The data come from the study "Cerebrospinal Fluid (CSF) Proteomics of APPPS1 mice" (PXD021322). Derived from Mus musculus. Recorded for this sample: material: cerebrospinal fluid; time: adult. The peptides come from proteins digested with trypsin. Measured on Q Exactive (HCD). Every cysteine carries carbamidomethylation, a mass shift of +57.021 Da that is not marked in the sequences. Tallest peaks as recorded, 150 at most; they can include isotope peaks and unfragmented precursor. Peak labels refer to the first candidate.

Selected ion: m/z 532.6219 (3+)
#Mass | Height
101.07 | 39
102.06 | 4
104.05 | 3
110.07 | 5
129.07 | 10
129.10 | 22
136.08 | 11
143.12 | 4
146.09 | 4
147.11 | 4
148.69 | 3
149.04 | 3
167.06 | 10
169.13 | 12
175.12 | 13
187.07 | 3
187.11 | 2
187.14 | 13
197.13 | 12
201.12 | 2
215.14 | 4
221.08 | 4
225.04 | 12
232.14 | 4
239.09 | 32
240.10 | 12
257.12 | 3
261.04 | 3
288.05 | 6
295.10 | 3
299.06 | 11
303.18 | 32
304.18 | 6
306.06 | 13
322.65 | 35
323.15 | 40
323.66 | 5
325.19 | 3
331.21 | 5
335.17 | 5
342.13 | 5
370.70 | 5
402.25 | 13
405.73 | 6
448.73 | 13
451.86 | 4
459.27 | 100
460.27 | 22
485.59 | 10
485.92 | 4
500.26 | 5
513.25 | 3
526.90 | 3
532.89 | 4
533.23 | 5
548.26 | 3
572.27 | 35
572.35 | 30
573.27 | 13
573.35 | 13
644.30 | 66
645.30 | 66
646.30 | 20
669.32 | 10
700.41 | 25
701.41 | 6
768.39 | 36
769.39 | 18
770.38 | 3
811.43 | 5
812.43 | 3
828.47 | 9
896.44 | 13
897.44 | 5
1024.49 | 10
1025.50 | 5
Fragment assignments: 175.12 = y(1); 232.14 = y(2); 331.21 = y(3); 402.25 = y(4); 459.27 = y(5); 572.35 = y(6); 700.41 = y(7); 828.47 = y(8); 572.27 = b(5); 669.32 = b(6); 335.17 = b(6) 2+; 768.39 = b(7); 896.44 = b(8); 448.73 = b(8) 2+; 811.43 = y(8)-NH3; 129.07 = int(GA); 169.13 = int(PV-CO); 187.07 = int(GE); 197.13 = int(PV); 257.12 = int(QQ); 325.19 = int(PVQ); 101.07 = imm. Q; 102.06 = imm. E; 460.27 = y(5) M+1; 573.27 = b(5) M+1; 573.35 = y(6) M+1; 769.39 = b(7) M+1; 812.43 = y(8)-NH3 M+1; 897.44 = b(8) M+1
Possible peptides:
1) KGEQEPVQQLGAVGR (99%)
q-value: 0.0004; Protein: Immunoglobulin superfamily member 1 (Igsf1, Q7TQA1); Residues: 698-712; Measured neutral mass: 1594.844 Da